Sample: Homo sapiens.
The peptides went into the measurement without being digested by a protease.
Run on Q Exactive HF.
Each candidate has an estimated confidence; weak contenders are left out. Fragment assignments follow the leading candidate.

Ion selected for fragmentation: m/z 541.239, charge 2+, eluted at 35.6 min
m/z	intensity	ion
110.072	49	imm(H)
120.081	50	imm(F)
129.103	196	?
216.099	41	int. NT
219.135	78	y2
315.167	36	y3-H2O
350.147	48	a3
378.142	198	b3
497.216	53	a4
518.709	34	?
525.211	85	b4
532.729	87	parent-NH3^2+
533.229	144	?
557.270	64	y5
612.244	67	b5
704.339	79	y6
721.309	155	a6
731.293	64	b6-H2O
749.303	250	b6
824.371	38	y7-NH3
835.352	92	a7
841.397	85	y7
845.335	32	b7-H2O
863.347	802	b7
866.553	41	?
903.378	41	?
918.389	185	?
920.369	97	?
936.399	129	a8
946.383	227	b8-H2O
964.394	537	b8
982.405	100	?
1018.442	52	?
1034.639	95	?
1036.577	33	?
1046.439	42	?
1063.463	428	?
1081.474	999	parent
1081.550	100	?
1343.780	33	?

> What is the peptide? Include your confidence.
(-17.03)-QEHFSHNTV
Assignment confidence: firm
Alternatives: nothing close